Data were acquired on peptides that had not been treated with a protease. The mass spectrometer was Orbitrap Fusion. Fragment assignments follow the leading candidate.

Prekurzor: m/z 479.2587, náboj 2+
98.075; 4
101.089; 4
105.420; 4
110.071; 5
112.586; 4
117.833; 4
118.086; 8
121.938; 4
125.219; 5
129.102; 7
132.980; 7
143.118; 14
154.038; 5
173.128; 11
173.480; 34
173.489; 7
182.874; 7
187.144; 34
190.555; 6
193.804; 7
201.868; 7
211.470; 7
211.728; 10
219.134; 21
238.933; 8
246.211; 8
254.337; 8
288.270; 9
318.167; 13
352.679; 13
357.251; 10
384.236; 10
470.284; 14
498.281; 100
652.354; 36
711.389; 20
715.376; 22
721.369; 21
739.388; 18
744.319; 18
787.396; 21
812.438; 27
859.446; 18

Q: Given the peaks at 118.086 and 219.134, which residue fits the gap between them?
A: The separation is 101.048, consistent with threonine (T) at residue mass 101.048.

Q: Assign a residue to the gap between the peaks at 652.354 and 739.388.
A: Taking the difference yields 87.034, in agreement with serine (S), residue mass 87.032.

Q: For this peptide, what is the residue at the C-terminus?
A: Valine, V.

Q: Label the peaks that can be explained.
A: 118.086 y1, 219.134 y2, 384.236 b3, 498.281 b4, 652.354 b6, 739.388 b7, 318.167 b6-NH3(2+), 721.369 b7-H2O, 470.284 a4, 711.389 a7

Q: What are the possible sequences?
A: RLNNPGSTV (confidence 99%)

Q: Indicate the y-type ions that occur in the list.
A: y1 and y2.

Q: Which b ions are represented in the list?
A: b3, b4, b6 and b7.